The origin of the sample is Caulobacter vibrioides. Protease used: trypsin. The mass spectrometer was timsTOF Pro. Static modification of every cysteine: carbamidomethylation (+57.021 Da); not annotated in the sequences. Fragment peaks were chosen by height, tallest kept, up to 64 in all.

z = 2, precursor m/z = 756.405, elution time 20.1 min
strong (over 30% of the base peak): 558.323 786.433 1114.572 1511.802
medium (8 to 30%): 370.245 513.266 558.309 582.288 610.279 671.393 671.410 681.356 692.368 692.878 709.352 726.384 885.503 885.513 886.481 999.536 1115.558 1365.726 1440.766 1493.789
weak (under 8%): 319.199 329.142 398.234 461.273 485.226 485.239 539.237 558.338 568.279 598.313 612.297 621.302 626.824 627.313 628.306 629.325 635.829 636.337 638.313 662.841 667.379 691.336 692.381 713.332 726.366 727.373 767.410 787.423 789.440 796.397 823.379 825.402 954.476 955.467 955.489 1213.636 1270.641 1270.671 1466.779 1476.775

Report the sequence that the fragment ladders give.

The precursor at m/z 756.405 with charge 2+ has a neutral mass of 1510.795 Da.

y series, read from the C-terminus, beginning at water plus a proton (19.018):
y? 319.199: +300.181 = an unassigned stretch
y? 461.273: +142.074 = maybe A + A
y? 558.323: +97.050 = P
y? 671.410: +113.087 = L/I
y? 786.433: +115.023 = D
y? 885.503: +99.070 = V
y? 999.536: +114.033 = N
y? 1114.572: +115.036 = D
y? 1213.636: +99.064 = V
y? 1270.671: +57.035 = G
y? 1440.766: +170.095 = a gap that may be A + V, or G + L/I (this step gives no order)
End of the y ladder to MH+: 71.04 = A

b series, read from the N-terminus, beginning at a proton (1.007):
b? 398.234: +397.227 = an unassigned stretch
b? 513.266: +115.032 = D
b? 627.313: +114.047 = N
b? 726.384: +99.071 = V
b? 954.476: +228.092 = a gap that may be D + L/I, or E + V, or M + P, or N + N (this step gives no order)

From these steps alone: A<170.095>GVDNVDLP<142.074><300.181>. Each L may be isoleucine.

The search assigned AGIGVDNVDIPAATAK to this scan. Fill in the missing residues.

The gap of 170.095 is GI, calculated 170.106.
The gap of 142.074 is AA, calculated 142.074.
The gap of 300.181 is TAK, calculated 300.180.
Peptide mass: 1510.799 Da (calculated).

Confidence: 99%
Fragment matches: parent 1511.802, y(8) 786.433, y(6) 558.323, y(11) 1114.572, a(5) 370.245, y(10) 999.536, y(9) 885.503, b(7)-NH3 610.279, b(8)-NH3 709.352, y(7) 671.410, b(8) 726.384, y(15) 1440.766, b(6) 513.266, b(15) 1365.726, b(9)-H2O 823.379, y(13) 1270.671, y(14)++ 692.381, b(5) 398.234, b(7) 627.313, y(12)-H2O++ 598.313, y(3) 319.199, y(12) 1213.636, y(13)-H2O++ 626.824, y(13)++ 635.829, int VDN 329.142, y(5) 461.273, b(10) 954.476